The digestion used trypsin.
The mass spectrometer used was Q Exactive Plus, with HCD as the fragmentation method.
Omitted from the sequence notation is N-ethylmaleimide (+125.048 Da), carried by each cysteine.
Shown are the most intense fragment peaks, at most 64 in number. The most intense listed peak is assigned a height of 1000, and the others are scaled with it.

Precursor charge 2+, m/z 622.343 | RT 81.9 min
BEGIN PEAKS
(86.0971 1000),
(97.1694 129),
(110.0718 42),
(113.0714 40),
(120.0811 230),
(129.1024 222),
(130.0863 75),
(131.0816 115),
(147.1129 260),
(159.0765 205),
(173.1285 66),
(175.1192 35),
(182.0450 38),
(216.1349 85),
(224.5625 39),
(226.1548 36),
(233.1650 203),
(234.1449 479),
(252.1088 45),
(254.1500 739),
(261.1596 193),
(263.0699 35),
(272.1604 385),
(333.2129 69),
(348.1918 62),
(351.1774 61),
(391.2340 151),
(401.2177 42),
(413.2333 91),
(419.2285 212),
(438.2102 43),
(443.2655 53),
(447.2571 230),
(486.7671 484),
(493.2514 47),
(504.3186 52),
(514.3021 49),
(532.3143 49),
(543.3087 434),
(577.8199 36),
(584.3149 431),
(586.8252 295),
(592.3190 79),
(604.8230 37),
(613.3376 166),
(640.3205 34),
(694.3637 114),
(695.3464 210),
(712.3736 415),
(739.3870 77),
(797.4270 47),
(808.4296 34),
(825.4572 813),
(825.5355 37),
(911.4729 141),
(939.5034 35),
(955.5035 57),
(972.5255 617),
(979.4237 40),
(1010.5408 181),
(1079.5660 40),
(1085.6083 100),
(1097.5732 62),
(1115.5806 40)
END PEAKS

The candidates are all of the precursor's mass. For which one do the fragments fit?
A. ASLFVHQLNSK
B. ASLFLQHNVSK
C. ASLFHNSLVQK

Which one? B, ASLFLQHNVSK. Matched b and y fragment ions: 15 for A, 21 for B and 12 for C.

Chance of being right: 0.99
What each peak is: immonium L/I 86.0971, y7+ 825.4572, b3-H2O+ 254.1500, y8+ 972.5255, y8++ 486.7671, y2+ 234.1449, y9++ 543.3087, y5+ 584.3149, y6+ 712.3736, b3+ 272.1604, y10++ 586.8252, y1+ 147.1129, immonium F 120.0811, y4+ 447.2571, y1-H2O+ 129.1024, b4+ 419.2285, y6-NH3+ 695.3464, b2+ 159.0765, internal-LF-CO 233.1650, internal-LF 261.1596, b9+ 1010.5408, precursor-H2O++ 613.3376, a4+ 391.2340, b8+ 911.4729, a2+ 131.0816, y6-H2O+ 694.3637, y9+ 1085.6083, y7++ 413.2333, y2-H2O+ 216.1349, y1-NH3+ 130.0863, y3+ 333.2129, b10+ 1097.5732, internal-SLF 348.1918, internal-HNV 351.1774, y8-NH3+ 955.5035, a5+ 504.3186, b5+ 532.3143, b5-H2O+ 514.3021, b7+ 797.4270, internal-LQHN 493.2514, internal-HN 252.1088, internal-HNVS 438.2102, b4-H2O+ 401.2177, immonium H 110.0718, b10-H2O+ 1079.5660, y10-H2O++ 577.8199, y7-NH3+ 808.4296